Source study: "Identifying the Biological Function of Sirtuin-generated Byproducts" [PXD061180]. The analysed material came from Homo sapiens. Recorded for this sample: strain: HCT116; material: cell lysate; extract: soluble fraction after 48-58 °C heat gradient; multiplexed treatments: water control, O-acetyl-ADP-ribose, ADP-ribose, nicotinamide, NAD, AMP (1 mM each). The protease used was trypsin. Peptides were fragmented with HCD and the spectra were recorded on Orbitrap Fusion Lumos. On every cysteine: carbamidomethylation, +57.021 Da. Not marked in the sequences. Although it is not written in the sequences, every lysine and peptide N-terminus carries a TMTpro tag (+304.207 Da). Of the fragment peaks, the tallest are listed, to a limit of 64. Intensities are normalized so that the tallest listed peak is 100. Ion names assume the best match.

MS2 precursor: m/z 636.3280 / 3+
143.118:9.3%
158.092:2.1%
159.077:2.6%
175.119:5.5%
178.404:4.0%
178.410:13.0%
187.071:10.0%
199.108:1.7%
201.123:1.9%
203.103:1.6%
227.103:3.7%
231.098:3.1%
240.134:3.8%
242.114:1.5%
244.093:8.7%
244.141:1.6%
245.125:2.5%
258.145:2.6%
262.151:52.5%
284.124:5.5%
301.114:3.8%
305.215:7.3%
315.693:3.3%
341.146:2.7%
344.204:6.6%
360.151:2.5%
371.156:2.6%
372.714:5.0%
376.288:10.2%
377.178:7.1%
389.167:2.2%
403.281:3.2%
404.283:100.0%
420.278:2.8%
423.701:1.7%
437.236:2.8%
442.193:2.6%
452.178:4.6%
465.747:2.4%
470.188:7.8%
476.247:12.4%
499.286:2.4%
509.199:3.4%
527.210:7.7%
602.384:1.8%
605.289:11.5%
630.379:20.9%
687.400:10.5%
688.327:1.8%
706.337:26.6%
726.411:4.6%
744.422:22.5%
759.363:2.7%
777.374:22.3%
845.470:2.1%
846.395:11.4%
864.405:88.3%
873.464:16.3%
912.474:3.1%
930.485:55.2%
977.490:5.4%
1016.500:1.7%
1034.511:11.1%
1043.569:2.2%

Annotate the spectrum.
{"y1 +R": 175.12, "y2 +S": 262.15, "y3 +D": 377.18, "y4 +V": 476.25, "y5 +E": 605.29, "y6 +T": 706.34, "y7 +A": 777.37, "y8 +S": 864.41, "y9 +I": 977.49, "y10 +G": 1034.51, "b1 +V": 404.28, "b3 +PE": 630.38, "b4 +G": 687.40, "b5 +G": 744.42, "b6 +E": 873.46, "b7 +G": 930.49, "b8 +I": 1043.57, "y1-NH3": 158.09, "y2-H2O": 244.14, "y2-NH3": 245.13, "y3-NH3": 360.15, "y6-H2O": 688.33, "y7-H2O": 759.36, "y8-H2O": 846.40, "y8-H2O(2+)": 423.70, "y10-H2O": 1016.50, "b5-H2O": 726.41, "b7-H2O": 912.47, "a1": 376.29, "a3": 602.38, "a6": 845.47, "SA internal": 159.08, "EG internal": 187.07, "PE-CO internal": 199.11, "IS internal": 201.12, "TE-CO internal": 203.10, "PE internal": 227.10, "TE internal": 231.10, "GIS-H2O internal": 240.13, "EGG internal": 244.09, "GIS internal": 258.15, "PEG internal": 284.12, "GGEG internal": 301.11, "PEGG internal": 341.15, "SATE internal": 389.17, "PEGGE internal": 470.19, "PEGGEG internal": 527.21, "cleaved tag": 305.22}

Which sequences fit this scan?
VPEGGEGISATEVDSR 99%

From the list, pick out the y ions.
y1, y2, y3, y4, y5, y6, y7, y8, y9 and y10.

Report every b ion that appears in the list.
b1, b3, b4, b5, b6, b7 and b8.